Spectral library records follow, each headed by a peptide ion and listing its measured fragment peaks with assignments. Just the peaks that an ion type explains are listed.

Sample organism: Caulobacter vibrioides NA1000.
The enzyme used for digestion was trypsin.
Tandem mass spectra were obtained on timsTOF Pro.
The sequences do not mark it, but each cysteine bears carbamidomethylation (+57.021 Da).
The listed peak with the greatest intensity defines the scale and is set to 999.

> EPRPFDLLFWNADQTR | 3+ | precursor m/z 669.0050
(404.223,72) (y3)|(445.713,49) (y7^2)|(487.196,45) (internal WNAD)|(510.729,41) (y8-NH3^2)|(519.243,162) (y4)|(590.293,400) (y5)|
(613.313,49) (internal PRPFD)|(663.325,138) (prec-NH3^3)|(687.303,62) (y6-NH3)|(704.331,999) (y6)|(724.343,40) (b6-H2O)|(735.374,71) (b12-NH3^2)|
(742.356,59) (b6)|(743.875,38) (b12^2)|(855.440,383) (b7)|(873.379,247) (y7-NH3)|(890.409,531) (y7)|(950.511,69) (b8-H2O)|
(968.522,384) (b8)|(1037.472,123) (y8)|(1115.591,413) (b9)|(1150.576,38) (y9)
ID confidence: near certain

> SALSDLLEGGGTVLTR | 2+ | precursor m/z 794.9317
(272.157,50) (b3)|(276.166,84) (y2)|(298.137,25) (internal LSD-H2O)|(300.154,24) (internal LEG)|(316.149,111) (internal LSD)|(359.196,31) (b4)|
(389.250,119) (y3)|(429.233,128) (internal LSDL)|(446.222,24) (a5)|(456.210,243) (b5-H2O)|(474.219,221) (b5)|(488.318,63) (y4)|
(559.308,114) (a6)|(569.293,261) (b6-H2O)|(587.303,512) (b6)|(589.370,41) (y5)|(646.386,150) (y6)|(650.351,27) (y13-H2O^2)|
(659.354,23) (y13^2)|(672.394,56) (a7)|(682.377,134) (b7-H2O)|(700.387,203) (b7)|(703.409,298) (y7)|(742.404,33) (y15-H2O^2)|
(760.430,999) (y8)|(811.417,97) (b8-H2O)|(829.426,51) (b8)|(868.435,27) (b9-H2O)|(871.469,48) (y9-H2O)|(886.452,35) (b9)|
(889.474,817) (y9)|(1002.557,504) (y10)|(1115.640,112) (y11)|(1230.666,29) (y12)|(1317.710,33) (y13)|(1412.766,28) (y14-H2O)|
(1430.783,60) (y14)
ID confidence: near certain

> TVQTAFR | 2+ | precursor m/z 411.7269
(301.152,42) (internal QTA)|(302.665,51) (y5-H2O^2)|(305.160,65) (y2-NH3)|(322.184,63) (y2)|(393.222,323) (y3)|(476.264,75) (y4-H2O)|
(477.242,67) (y4-NH3)|(494.271,419) (y4)|(604.313,466) (y5-H2O)|(622.330,999) (y5)|(721.411,25) (y6)
ID confidence: near certain

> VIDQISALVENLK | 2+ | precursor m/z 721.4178
(185.162,48) (a2)|(244.094,43) (internal DQ)|(328.184,60) (b3)|(343.159,42) (internal VEN)|(357.175,120) (internal IDQ)|(374.237,124) (y3)|
(385.244,99) (internal ISAL)|(456.244,751) (b4)|(470.260,60) (internal IDQI)|(503.283,398) (y4)|(552.304,46) (b5-NH3)|(569.328,151) (b5)|
(602.349,419) (y5)|(615.340,69) (y11^2)|(715.434,259) (y6)|(727.395,104) (b7)|(786.470,68) (y7)|(873.503,999) (y8)|
(969.567,37) (y9-NH3)|(986.590,268) (y9)|(1229.665,343) (y11)|(1441.831,111) (prec)
ID confidence: near certain